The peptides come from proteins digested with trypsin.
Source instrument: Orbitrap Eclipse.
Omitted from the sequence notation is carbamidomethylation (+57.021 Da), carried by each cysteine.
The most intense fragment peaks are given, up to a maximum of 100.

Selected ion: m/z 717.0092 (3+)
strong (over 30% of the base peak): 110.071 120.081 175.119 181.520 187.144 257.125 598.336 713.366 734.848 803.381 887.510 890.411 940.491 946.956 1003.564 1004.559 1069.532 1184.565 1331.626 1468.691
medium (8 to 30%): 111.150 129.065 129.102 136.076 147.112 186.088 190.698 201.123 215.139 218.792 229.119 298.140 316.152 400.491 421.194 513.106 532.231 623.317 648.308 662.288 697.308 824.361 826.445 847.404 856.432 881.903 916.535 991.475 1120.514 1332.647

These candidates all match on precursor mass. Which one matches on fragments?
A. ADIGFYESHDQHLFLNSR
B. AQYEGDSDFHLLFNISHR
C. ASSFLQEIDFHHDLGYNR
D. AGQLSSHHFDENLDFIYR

D. Count the b and y ions that match: 1 for A, 1 for B, 2 for C and 16 for D.

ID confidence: confident
Peaks accounted for:
imm. H 110.071
imm. F 120.081
b2 129.065
imm. Y 136.076
y1 175.119
int GQ 186.088
int LS 201.123
int LD 229.119
b3 257.125
b10-NH3++ 532.231
y4 598.336
b12++ 662.288
y5 713.366
y11++ 734.848
y12++ 803.381
y6 826.445
y14-NH3++ 881.903
y14++ 890.411
y7 940.491
y15++ 946.956
y8 1069.532
y9 1184.565
y10 1331.626
y11 1468.691